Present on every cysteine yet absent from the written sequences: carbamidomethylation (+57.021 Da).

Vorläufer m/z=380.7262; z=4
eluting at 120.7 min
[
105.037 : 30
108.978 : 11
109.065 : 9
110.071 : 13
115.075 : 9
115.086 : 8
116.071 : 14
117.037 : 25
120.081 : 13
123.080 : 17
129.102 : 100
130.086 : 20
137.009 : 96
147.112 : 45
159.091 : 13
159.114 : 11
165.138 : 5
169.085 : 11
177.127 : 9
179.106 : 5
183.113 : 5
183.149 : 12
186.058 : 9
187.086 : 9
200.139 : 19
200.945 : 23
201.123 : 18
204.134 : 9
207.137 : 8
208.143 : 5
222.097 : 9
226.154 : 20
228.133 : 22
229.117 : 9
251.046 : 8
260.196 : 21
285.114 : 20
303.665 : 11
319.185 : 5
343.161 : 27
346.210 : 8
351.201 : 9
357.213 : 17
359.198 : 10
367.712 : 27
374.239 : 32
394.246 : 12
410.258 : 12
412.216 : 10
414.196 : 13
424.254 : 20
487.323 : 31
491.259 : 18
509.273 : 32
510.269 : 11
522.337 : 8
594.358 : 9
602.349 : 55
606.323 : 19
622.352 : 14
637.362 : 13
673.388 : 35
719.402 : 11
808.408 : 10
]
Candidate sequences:
1. KPPAKDPLADLNIK | 99%
Molecular formula: C69H118N18O20; Matched intensity: 51%; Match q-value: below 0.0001; Precursor neutral mass: 1518.876 Da; Order not fixed by the main ion series: K1-P2, P3-A4
Assignments:
y(1): 147.112
y(2): 260.196
y(3): 374.239
y(4): 487.323
y(5): 602.349
y(6): 673.388
b(2): 226.154
b(4): 394.246
b(5): 522.337
b(6): 637.362
b(6)++: 319.185
b(7)++: 367.712
b(8)++: 424.254
y(1)-H2O: 129.102
y(1)-NH3: 130.086
y(3)-NH3: 357.213
b(2)-H2O: 208.143
b(7)-NH3++: 359.198
int DLN: 343.161
int PAKD: 412.216
int ADLN: 414.196
int PPAKD: 509.273
int PPAKDP: 606.323
int PAKDPL: 622.352

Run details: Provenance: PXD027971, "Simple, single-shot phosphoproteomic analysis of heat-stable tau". Species in the dataset: Macaca mulatta and Rattus norvegicus. Experimental condition: material: dorsolateral prefrontal cortex; time: 25.3 years of age; age group: aged; extract: heat-stable fraction, total lysate (unenriched). The protein sample was treated with trypsin for digestion. The data come from Q Exactive.